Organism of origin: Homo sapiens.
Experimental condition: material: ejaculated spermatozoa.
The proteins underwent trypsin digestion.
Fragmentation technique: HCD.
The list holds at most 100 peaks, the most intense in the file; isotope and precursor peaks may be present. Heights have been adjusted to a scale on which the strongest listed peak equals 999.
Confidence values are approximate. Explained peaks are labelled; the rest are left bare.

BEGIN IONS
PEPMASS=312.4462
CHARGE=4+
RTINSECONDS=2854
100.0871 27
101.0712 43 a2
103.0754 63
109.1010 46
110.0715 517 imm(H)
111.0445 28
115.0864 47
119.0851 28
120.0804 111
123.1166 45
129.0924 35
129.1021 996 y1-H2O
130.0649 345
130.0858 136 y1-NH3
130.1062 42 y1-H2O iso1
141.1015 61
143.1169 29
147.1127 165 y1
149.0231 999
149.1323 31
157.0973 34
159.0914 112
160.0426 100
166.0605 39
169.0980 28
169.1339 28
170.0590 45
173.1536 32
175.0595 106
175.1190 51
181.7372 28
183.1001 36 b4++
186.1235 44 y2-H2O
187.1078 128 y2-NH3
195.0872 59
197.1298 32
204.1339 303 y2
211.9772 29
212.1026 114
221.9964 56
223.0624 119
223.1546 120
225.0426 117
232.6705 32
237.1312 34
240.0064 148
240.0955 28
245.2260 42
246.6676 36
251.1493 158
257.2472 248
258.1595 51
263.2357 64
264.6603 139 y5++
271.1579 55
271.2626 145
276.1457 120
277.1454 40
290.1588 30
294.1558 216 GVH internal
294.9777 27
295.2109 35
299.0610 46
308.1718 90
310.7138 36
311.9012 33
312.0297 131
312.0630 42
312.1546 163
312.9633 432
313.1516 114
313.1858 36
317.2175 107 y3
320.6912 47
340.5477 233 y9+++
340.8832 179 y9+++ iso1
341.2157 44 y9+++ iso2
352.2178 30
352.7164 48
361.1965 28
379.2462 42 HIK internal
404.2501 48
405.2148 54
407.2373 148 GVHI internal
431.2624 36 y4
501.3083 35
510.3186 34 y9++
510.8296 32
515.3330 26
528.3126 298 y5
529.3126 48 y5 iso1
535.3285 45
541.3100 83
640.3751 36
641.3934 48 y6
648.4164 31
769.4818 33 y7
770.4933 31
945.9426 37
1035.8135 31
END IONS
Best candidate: AGVHIKLPNLGK, very strong
Modified residues: none; Calculated monoisotopic mass: 1245.7557 Da; Error: -0.0 ppm; Bond coverage: 9 of 11; Species: Homo sapiens; Measured neutral mass: 1245.756 Da